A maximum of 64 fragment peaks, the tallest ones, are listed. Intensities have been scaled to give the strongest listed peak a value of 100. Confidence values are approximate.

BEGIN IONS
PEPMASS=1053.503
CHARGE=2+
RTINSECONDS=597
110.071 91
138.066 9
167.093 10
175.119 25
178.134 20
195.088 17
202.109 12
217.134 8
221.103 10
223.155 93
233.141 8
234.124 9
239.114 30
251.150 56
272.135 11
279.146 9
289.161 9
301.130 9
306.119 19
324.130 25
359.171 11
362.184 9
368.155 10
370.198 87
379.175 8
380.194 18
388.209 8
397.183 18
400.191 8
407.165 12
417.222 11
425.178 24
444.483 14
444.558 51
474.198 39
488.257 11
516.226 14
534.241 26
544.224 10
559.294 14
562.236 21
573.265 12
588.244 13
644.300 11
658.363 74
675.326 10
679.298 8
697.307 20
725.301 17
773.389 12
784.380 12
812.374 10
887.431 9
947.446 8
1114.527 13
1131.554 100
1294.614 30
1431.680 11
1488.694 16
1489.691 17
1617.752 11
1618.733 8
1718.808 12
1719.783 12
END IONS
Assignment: HIHTEGHYPFNDVAAQNR
P(correct): 99%
Could also be: nothing close
PTMs: none; Elemental formula: C92H132N30O28; Intensity explained: 73%; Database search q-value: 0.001; Species: Clonorchis sinensis; Precursor neutral mass: 2104.991 Da; Peptide ends: one end was not made by the enzyme; Order taken from the database: H1-I2, P9-F10
Peak annotations: 1131.554 y10+; 223.155 a2+; 110.071 immonium H; 370.198 b3-H2O+; 658.363 y6+; 251.150 b2+; 474.198 internal PFND; 1294.614 y11+; 239.114 internal HT; 175.119 y1+; 324.130 internal EGH; 425.178 internal HTEG; 306.119 internal EGH-H2O; 195.088 internal GH; 1489.691 y13+ isotope; 1488.694 y13+; 559.294 y5+; 1114.527 y10-NH3+; 784.380 a7+; 573.265 internal PFNDV; 773.389 y7+; 644.300 internal PFNDVA; 272.135 y2-NH3+; 1617.752 y14+; 359.171 internal PFN; 1431.680 y12+; 488.257 y4+; 417.222 y3+; 221.103 internal HT-H2O; 167.093 internal GH-CO; 812.374 b7+; 675.326 b6+; 368.155 internal HTE; 289.161 y2+; 887.431 y8+; 301.130 internal HY; 388.209 b3+; 400.191 y3-NH3+; 233.141 b2-H2O+; 1618.733 b14+

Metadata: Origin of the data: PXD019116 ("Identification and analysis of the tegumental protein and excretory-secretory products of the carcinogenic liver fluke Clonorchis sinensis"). The study's record names Rattus norvegicus and Clonorchis sinensis. Conditions of this sample: time: adult stage. Proteins were subjected to digestion with trypsin. Tandem mass spectra were obtained on LTQ Orbitrap Elite.